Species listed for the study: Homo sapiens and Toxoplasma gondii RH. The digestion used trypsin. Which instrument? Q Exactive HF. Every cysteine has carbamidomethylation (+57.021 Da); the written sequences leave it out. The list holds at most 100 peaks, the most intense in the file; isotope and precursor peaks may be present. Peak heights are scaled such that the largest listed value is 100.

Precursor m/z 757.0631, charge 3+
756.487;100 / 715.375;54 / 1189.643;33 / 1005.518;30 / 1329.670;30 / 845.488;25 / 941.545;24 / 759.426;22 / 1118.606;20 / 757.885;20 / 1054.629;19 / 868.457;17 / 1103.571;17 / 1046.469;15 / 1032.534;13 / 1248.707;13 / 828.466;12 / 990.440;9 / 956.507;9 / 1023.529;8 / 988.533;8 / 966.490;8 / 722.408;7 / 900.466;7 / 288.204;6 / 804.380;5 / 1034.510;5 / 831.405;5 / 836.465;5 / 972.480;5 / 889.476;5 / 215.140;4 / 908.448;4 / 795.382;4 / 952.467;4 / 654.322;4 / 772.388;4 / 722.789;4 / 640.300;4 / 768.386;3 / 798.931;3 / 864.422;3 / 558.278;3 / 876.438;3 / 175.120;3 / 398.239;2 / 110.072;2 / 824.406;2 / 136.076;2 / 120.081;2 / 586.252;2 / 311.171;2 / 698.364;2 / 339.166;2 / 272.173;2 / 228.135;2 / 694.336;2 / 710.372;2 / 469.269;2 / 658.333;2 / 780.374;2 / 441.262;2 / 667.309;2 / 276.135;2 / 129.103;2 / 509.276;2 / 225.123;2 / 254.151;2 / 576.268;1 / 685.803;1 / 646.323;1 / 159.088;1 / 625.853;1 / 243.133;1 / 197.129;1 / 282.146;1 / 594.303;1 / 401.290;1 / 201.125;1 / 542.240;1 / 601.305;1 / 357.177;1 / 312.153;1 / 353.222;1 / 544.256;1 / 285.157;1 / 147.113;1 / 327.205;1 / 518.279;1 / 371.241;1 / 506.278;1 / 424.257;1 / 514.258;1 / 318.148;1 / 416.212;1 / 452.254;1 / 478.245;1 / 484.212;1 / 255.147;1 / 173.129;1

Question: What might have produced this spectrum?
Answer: ELGGLGM[+15.9949]LSM[+15.9949]GHILIPQSDLR, 0.99

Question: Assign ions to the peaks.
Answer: 110.07 -> imm. H | 175.12 -> y1 | 215.14 -> a2 | 225.12 -> b2-18 | 228.14 -> internal LGG | 243.13 -> b2 | 282.15 -> b3-18 | 285.16 -> internal GGLG | 288.20 -> y2 | 318.15 -> internal LGM[+15.9949] | 339.17 -> b4-18 | 357.18 -> b4 | 452.25 -> b5-18 | 509.28 -> b6-18 | 715.38 -> y6 | 828.47 -> y7 | 900.47 -> y16^2 | 941.55 -> y8 | 1005.52 -> y19-17^2 | 1054.63 -> y9 | 1248.71 -> y11
Another precursor seems to contribute: SIHSFMTHPEFAIEEELPR (3+, m/z 757.37): 201.13 -> b2 | 272.17 -> y2 | 772.39 -> y6 | 956.51 -> y8 | 1103.57 -> y9 | 1329.67 -> y11